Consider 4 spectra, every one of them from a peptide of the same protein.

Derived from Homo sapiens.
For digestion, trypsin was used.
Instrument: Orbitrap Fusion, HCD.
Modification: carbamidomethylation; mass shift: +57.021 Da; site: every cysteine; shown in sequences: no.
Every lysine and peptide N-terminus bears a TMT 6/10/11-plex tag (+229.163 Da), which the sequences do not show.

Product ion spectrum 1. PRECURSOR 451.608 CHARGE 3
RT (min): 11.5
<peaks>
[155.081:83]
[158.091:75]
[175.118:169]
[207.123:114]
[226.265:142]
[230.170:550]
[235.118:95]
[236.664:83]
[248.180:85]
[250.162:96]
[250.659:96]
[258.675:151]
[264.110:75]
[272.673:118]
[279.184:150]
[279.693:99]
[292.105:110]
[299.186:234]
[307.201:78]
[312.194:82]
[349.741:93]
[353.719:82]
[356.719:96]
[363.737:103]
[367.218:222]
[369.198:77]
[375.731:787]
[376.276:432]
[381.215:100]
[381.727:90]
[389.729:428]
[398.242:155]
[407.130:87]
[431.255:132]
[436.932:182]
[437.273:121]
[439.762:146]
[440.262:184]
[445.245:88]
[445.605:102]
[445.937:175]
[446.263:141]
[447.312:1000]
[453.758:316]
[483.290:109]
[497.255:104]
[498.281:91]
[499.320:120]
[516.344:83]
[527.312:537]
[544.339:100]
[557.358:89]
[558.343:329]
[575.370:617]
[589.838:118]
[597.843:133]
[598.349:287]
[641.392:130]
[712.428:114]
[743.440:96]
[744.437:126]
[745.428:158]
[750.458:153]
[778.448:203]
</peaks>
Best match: RGTPHQAK
How sure: almost certain, 99%
Other possibilities: none found
Marked peaks: [(207.123, "internal PH-CO"), (230.170, "cleaved tag"), (235.118, "internal PH"), (272.673, "b_3^2"), (312.194, "b_4-H2O^2"), (356.719, "y_4^2"), (376.276, "y_1"), (381.215, "b_5-NH3^2"), (389.729, "b_5^2"), (445.245, "b_6-NH3^2"), (445.605, "prec-H2O^3"), (445.937, "prec-NH3^3"), (447.312, "y_2"), (453.758, "b_6^2"), (516.344, "a_3"), (527.312, "b_3-NH3"), (544.339, "b_3"), (557.358, "y_3-H2O"), (558.343, "y_3-NH3"), (575.370, "y_3"), (641.392, "b_4"), (712.428, "y_4"), (750.458, "a_5"), (778.448, "b_5")]

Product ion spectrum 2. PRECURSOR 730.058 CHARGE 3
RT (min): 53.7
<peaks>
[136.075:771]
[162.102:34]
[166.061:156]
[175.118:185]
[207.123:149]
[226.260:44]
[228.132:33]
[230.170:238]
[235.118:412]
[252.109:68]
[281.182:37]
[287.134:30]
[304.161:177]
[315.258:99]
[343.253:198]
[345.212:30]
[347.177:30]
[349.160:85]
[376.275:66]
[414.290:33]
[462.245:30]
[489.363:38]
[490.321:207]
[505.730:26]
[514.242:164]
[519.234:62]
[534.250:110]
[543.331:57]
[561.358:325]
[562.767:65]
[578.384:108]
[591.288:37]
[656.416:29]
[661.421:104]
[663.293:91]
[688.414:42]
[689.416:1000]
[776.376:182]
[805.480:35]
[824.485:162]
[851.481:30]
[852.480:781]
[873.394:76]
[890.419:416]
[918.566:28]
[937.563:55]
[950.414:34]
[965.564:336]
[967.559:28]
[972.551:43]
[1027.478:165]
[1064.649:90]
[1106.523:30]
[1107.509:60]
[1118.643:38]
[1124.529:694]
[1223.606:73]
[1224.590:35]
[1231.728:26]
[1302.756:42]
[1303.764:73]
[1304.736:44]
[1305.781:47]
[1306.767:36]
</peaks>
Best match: IFAQYLVPHNLETEER
How sure: almost certain, 99%
Other possibilities: none found
Marked peaks: [(136.075, "immonium Y"), (175.118, "y_1"), (207.123, "internal PH-CO"), (228.132, "internal NL"), (230.170, "cleaved tag"), (235.118, "internal PH"), (252.109, "internal HN"), (287.134, "y_2-NH3"), (304.161, "y_2"), (315.258, "a_1"), (343.253, "b_1"), (349.160, "internal PHN"), (462.245, "internal PHNL"), (490.321, "b_2"), (505.730, "y_8-NH3^2"), (514.242, "y_8^2"), (534.250, "y_4"), (561.358, "b_3"), (562.767, "y_9^2"), (591.288, "internal PHNLE"), (661.421, "a_4"), (663.293, "y_5"), (689.416, "b_4"), (776.376, "y_6"), (824.485, "a_5"), (852.480, "b_5"), (873.394, "y_7-NH3"), (890.419, "y_7"), (937.563, "a_6"), (965.564, "b_6"), (1027.478, "y_8"), (1106.523, "y_9-H2O"), (1107.509, "y_9-NH3"), (1124.529, "y_9"), (1223.606, "y_10")]

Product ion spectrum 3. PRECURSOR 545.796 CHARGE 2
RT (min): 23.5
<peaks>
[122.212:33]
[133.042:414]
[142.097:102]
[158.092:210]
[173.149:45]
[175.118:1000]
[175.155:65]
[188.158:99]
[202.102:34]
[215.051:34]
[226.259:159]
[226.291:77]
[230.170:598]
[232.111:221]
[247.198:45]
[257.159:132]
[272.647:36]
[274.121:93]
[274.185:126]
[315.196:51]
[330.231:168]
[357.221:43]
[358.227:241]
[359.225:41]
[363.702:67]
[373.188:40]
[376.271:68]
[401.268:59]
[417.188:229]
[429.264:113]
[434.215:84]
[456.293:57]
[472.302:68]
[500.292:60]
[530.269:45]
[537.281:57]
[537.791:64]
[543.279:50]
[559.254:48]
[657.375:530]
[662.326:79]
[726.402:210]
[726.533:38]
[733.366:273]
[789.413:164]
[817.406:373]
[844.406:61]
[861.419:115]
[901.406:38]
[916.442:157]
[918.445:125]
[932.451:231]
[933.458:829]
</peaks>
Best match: QADICVR
How sure: highly likely, 95%
Other possibilities: none found
Marked peaks: [(133.042, "immonium C(cam)"), (158.092, "y_1-NH3"), (175.118, "y_1"), (230.170, "cleaved tag"), (257.159, "y_2-NH3"), (274.121, "internal IC"), (274.185, "y_2"), (330.231, "a_1"), (358.227, "b_1"), (373.188, "internal ICV"), (401.268, "a_2"), (417.188, "y_3-NH3"), (429.264, "b_2"), (434.215, "y_3"), (530.269, "y_4-NH3"), (537.281, "prec-NH3^2"), (657.375, "b_4"), (662.326, "y_5"), (733.366, "y_6"), (789.413, "a_5"), (817.406, "b_5")]

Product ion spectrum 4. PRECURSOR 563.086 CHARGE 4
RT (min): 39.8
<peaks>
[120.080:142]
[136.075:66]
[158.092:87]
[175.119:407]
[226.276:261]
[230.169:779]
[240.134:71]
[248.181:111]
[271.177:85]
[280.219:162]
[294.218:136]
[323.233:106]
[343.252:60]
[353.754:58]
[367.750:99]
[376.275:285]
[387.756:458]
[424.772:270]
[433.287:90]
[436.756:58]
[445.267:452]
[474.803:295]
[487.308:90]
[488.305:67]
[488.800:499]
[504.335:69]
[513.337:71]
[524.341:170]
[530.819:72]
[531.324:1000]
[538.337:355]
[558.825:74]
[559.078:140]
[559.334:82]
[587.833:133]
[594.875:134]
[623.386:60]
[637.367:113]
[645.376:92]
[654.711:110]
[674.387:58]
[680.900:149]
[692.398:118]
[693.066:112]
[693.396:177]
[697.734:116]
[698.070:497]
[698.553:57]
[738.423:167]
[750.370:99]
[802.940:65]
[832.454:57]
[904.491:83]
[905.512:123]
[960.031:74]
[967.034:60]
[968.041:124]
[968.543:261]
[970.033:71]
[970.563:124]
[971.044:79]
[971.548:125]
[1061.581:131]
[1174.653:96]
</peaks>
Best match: KFNQVLGDDEKLR
How sure: almost certain, 99%
Other possibilities: none found
Marked peaks: [(120.080, "immonium F"), (158.092, "y_1-NH3"), (175.119, "y_1"), (230.169, "cleaved tag"), (271.177, "y_2-NH3"), (294.218, "b_1^2"), (323.233, "y_3^2"), (367.750, "b_2^2"), (387.756, "y_4^2"), (424.772, "b_3^2"), (436.756, "y_5-NH3^2"), (445.267, "y_5^2"), (487.308, "internal EK"), (488.800, "b_4^2"), (538.337, "b_5^2"), (558.825, "prec-NH3^4"), (559.078, "prec-NH3^4 iso1"), (559.334, "prec-NH3^4 iso2"), (587.833, "y_8^2"), (594.875, "b_6^2"), (623.386, "b_7^2"), (637.367, "y_9^2"), (654.711, "b_11^3"), (680.900, "b_8^2"), (692.398, "b_12^3"), (738.423, "b_9^2"), (802.940, "b_10^2"), (1061.581, "y_7"), (1174.653, "y_8")]

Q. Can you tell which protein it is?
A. Sister chromatid cohesion protein PDS5 homolog A (PDS5A, Q29RF7).

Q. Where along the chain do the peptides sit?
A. IFAQYLVPHNLETEER (468-483), KFNQVLGDDEKLR (558-570), QADICVR (585-591), RGTPHQAK (730-737).

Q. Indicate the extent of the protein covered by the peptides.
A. The covered part amounts to 44 of 1337 residues (3%).